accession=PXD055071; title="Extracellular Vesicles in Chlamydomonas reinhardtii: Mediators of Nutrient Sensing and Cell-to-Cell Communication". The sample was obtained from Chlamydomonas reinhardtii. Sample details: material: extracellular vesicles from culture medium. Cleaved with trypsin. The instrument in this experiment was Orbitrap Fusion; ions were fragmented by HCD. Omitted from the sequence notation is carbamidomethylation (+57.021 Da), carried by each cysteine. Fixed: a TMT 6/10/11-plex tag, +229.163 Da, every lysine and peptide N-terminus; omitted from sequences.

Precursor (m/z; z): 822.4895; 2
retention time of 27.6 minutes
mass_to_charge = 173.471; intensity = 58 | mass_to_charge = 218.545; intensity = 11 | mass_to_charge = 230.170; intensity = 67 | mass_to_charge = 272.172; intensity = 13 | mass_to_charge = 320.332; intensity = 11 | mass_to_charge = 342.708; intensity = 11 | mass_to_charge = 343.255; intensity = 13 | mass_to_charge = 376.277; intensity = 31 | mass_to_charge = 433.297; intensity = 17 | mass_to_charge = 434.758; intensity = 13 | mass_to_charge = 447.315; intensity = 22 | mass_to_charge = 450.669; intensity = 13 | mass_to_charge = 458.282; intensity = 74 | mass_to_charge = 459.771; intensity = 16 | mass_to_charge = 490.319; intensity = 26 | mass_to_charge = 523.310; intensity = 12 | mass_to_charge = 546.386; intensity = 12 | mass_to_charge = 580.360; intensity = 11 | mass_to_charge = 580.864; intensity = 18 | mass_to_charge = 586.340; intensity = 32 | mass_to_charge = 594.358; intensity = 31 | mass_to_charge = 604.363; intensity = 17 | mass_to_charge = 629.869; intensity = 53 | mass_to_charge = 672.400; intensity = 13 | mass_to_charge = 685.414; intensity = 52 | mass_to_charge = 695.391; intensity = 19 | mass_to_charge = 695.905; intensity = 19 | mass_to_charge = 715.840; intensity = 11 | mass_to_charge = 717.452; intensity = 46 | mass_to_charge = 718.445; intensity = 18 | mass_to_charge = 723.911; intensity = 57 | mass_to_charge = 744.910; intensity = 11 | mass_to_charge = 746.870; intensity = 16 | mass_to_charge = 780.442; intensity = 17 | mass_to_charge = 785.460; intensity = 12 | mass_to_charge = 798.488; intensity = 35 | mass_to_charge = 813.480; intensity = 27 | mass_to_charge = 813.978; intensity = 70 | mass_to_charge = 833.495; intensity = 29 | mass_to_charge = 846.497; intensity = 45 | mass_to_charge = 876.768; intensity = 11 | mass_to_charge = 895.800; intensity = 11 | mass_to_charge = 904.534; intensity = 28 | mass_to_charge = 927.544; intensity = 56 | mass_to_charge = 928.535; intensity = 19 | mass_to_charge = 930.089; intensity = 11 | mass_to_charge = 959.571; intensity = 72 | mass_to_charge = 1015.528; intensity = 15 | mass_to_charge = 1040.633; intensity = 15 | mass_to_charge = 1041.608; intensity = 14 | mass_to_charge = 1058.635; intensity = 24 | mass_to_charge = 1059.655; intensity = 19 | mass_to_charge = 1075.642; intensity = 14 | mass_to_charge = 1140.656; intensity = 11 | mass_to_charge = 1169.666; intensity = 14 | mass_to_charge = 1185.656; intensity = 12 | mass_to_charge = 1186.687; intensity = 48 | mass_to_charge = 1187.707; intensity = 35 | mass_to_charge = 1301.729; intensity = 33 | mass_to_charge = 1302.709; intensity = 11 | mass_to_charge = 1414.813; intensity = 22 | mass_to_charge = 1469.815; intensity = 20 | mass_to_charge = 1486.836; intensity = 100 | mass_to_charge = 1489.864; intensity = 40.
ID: LDQVIELNGGK
Match confidence: 99%
Monoisotopic mass: 1642.9660 Da; Intensity explained: 48%; Measured neutral mass: 1642.964 Da; Order not fixed by the main ion series: none
Assignments:
230.170 tag ion
343.255 b1
376.277 y1
433.297 y2
458.282 b2
490.319 y3
586.340 b3
604.363 y4
685.414 b4
717.452 y5
798.488 b5
813.480 prec-H2O++
813.978 prec-NH3++
846.497 y6
927.544 b6
959.571 y7
1040.633 b7
1041.608 y8-NH3
1058.635 y8
1169.666 y9-NH3
1186.687 y9
1301.729 y10